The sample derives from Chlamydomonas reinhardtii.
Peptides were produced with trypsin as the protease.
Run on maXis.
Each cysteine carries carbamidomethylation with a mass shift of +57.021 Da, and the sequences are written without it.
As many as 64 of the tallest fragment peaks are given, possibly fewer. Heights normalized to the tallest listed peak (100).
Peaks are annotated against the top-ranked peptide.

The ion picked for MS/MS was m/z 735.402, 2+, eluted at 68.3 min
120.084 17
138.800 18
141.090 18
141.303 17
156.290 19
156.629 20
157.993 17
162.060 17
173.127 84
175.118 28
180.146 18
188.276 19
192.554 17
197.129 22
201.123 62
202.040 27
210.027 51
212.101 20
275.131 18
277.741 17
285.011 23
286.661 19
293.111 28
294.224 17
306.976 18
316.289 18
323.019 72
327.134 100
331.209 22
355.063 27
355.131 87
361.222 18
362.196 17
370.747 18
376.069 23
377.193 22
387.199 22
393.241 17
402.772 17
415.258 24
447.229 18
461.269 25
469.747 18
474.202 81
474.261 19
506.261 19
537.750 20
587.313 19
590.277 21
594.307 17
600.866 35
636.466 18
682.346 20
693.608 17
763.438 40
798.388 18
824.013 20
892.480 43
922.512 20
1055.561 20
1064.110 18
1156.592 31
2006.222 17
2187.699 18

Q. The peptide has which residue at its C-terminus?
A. Arginine, symbol R.

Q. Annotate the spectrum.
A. 175.118 [y_1]; 763.438 [y_7]; 892.480 [y_8]; 1055.561 [y_9]; 1156.592 [y_10]; 201.123 [b_2]; 415.258 [b_4]; 173.127 [a_2]

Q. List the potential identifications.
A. SLLTYEAGFVTLR [secure]

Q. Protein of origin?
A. RNA helicase (CHLRE_17g727700v5, A0A2K3CQR4), residues 528 to 540.

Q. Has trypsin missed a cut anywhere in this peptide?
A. Zero missed sites.

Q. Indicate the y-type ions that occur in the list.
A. y1, y7, y8, y9 and y10.

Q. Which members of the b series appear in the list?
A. b2 and b4.